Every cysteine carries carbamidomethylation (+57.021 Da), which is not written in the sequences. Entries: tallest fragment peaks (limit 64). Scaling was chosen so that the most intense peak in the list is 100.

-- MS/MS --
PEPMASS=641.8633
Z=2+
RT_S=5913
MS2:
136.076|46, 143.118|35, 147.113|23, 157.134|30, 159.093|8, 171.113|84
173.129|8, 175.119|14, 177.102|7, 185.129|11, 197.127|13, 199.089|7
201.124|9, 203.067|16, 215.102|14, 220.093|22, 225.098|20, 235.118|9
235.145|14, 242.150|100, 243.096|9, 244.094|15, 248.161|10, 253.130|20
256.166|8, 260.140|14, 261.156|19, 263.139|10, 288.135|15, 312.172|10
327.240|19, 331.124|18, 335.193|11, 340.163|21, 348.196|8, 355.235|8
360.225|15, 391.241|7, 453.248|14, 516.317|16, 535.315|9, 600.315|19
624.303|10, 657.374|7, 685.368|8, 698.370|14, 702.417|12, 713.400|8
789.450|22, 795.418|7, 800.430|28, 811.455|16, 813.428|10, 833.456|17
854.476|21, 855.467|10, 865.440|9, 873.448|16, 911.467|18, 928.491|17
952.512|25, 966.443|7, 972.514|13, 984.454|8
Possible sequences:
1. VAAIQSIFISHP: high, 99%
Formula: C60H95N15O16
Theoretical neutral mass: 1281.7081 Da
Error: +3.1 ppm
Intensity explained: 38%
Peptide ends: one end was not made by the enzyme
Order not shown by the fragments: V1-A2, H11-P12
Fragment matches: 242.150 b3; 171.113 b2; 143.118 a2; 800.430 y7; 340.163 y3; 253.130 y2; 327.240 a4; 600.315 y5; 911.467 y8-NH3; 928.491 y8; 453.248 y4; 235.118 y2-H2O; 256.166 internal-AAI; 355.235 b4; 713.400 y6; 348.196 y6-H2O^2+

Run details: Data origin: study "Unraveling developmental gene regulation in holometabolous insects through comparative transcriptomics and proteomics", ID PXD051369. The analysed material came from Bombyx mori. Recorded for this sample: material: whole animal; time: egg, freshly laid (white); stage: egg. Peptides were produced with trypsin as the protease. The spectra come from Orbitrap Exploris 480, and fragmentation was by HCD.